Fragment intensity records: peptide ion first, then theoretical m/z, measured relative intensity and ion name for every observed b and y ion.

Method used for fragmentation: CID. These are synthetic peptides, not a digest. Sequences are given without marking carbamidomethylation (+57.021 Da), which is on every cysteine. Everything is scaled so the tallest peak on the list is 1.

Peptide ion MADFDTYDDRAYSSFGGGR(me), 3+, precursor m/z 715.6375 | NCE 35
peak 318.112 / 0.090 (b3)
peak 360.199 / 0.110 (y4)
peak 465.180 / 0.040 (b4)
peak 507.267 / 0.070 (y5)
peak 536.270 / 0.050 (y10 2+)
peak 580.207 / 0.070 (b5)
peak 593.784 / 0.220 (y11 2+)
peak 594.299 / 0.390 (y6)
peak 615.740 / 0.030 (b10 2+)
peak 651.297 / 0.180 (y12 2+)
peak 681.331 / 0.190 (y7)
peak 732.829 / 0.160 (y13 2+)
peak 776.306 / 0.050 (b13 2+)
peak 783.353 / 0.270 (y14 2+)
peak 819.822 / 0.020 (b14 2+)
peak 840.866 / 0.480 (y15 2+)
peak 844.395 / 0.070 (y8)
peak 893.357 / 0.040 (b15 2+)
peak 914.400 / 0.360 (y16 2+)
peak 915.432 / 0.100 (y9)
peak 921.867 / 0.020 (b16 2+)
peak 959.345 / 0.040 (b8)
peak 971.914 / 1.000 (y17 2+)
peak 1007.432 / 0.380 (y18 2+)
peak 1186.560 / 0.010 (y11)
peak 1301.587 / 0.010 (y12)

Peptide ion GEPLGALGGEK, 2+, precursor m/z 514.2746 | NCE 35
peak 187.071 / 0.030 (b2)
peak 390.198 / 0.020 (y4)
peak 397.208 / 0.030 (b4)
peak 421.243 / 1.000 (y9 2+)
peak 503.282 / 0.010 (y5)
peak 574.320 / 0.010 (y6)
peak 631.341 / 0.070 (y7)
peak 638.351 / 0.010 (b7)
peak 841.478 / 0.100 (y9)

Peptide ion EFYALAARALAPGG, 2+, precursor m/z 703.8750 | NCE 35
peak 230.114 / 0.230 (y3)
peak 301.151 / 0.450 (y4)
peak 589.322 / 0.040 (b11 2+)
peak 624.303 / 0.020 (b5)
peak 637.848 / 0.030 (b12 2+)
peak 641.373 / 0.020 (y7)
peak 666.359 / 0.020 (b13 2+)
peak 695.340 / 0.020 (b6)
peak 712.410 / 0.010 (y8)
peak 783.447 / 0.020 (y9)
peak 922.478 / 0.020 (b8)
peak 993.515 / 0.010 (b9)
peak 1106.599 / 1.000 (b10)
peak 1177.636 / 0.630 (b11)

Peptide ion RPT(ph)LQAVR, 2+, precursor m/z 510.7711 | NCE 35
peak 175.119 / 0.290 (y1)
peak 237.145 / 0.320 (y4 2+)
peak 254.161 / 1.000 (b2)
peak 274.187 / 0.050 (y2)
peak 293.687 / 0.080 (y5 2+)
peak 338.663 / 0.050 (b5 2+)
peak 345.224 / 0.100 (y3)
peak 384.194 / 0.010 (y6 2+)
peak 423.715 / 0.010 (b7 2+)
peak 432.721 / 0.050 (y7 2+)
peak 435.175 / 0.050 (b3)
peak 473.283 / 0.140 (y4)
peak 548.259 / 0.020 (b4)
peak 586.367 / 0.680 (y5)
peak 676.318 / 0.090 (b5)
peak 747.355 / 0.060 (b6)
peak 767.381 / 0.390 (y6)
peak 846.423 / 0.090 (b7)
peak 864.434 / 0.020 (y7)